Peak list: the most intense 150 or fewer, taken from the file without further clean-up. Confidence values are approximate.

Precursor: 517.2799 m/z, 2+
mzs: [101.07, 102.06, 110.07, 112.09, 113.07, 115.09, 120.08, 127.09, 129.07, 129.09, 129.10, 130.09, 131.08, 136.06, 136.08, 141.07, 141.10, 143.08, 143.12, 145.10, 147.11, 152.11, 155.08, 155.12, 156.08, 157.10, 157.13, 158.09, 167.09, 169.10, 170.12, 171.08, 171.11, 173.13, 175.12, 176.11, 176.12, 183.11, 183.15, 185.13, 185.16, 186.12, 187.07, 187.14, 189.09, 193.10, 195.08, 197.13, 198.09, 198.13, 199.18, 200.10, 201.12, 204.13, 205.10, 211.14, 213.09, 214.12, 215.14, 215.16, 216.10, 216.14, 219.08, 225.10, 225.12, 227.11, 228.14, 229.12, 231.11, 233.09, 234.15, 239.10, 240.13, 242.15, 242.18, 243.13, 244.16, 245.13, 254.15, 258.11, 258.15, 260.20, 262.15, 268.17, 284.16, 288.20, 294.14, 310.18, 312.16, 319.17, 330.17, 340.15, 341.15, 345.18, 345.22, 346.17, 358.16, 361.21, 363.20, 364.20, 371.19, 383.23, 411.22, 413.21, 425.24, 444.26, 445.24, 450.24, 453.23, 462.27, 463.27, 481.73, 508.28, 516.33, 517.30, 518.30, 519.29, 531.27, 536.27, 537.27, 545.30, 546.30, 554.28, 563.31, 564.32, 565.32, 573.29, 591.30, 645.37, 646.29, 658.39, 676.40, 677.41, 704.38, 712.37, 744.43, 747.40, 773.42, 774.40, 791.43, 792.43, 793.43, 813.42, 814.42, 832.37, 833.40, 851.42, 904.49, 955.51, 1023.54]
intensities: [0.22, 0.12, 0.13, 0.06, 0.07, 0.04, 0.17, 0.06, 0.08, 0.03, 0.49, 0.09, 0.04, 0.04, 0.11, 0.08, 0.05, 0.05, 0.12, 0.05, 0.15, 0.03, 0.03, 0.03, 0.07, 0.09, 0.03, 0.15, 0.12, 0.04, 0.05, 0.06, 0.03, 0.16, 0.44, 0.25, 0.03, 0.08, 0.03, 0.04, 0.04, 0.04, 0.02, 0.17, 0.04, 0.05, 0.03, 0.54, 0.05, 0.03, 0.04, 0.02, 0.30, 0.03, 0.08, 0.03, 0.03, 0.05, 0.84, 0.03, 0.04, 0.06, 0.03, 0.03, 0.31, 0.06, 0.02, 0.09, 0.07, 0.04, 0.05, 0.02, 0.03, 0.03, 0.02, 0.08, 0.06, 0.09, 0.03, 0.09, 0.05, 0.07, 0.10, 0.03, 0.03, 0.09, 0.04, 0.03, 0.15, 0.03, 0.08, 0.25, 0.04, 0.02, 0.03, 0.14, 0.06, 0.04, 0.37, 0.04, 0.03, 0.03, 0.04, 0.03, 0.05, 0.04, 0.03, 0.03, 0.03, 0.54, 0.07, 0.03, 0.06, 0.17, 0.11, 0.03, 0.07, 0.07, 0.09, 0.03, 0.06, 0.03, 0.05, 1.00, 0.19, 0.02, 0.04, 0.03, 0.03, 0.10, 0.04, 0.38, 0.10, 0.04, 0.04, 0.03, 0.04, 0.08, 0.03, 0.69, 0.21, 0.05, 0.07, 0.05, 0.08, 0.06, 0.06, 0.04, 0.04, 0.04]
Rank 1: ELDLTVTSR [0.99]
PTMs: none
Mass error: +0.1 ppm
Share of listed intensity explained: 53%
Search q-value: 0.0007
Precursor neutral mass: 1032.545 Da
Residues the ladder does not order: E1-L2
Fragment assignments: 175.12: y1, 262.15: y2, 363.20: y3, 462.27: y4, 563.31: y5, 676.40: y6, 791.43: y7, 243.13: b2, 358.16: b3, 158.09: y1-NH3, 245.13: y2-NH3, 345.18: y3-H2O, 346.17: y3-NH3, 444.26: y4-H2O, 445.24: y4-NH3, 545.30: y5-H2O, 658.39: y6-H2O, 773.42: y7-H2O, 774.40: y7-NH3, 225.12: b2-H2O, 340.15: b3-H2O, 453.23: b4-H2O, 554.28: b5-H2O, 102.06: a1, 215.14: a2, 330.17: a3, 508.28: precursor-H2O++, 171.08: int. TS-H2O, 173.13: int. TV-CO, 183.11: int. TV-H2O, 189.09: int. TS, 201.12: int. TV, 229.12: int. LD, 112.09: immonium R-NH3, 176.12: y1 M+1, 216.14: a2 M+1, 341.15: b3-H2O M+1, 364.20: y3 M+1, 463.27: y4 M+1, 546.30: y5-H2O M+1, 564.32: y5 M+1, 565.32: y5 M+2, 677.41: y6 M+1, 792.43: y7 M+1, 793.43: y7 M+2

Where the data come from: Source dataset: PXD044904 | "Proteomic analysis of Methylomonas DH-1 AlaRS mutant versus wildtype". The sample was taken from Methylomonas sp. The sample: strain: DH-1; material: cells; medium: nitrate mineral salts medium with 20% methane. Enzyme used for proteolysis: trypsin. Mass spectrometer Q Exactive Plus, fragmentation HCD.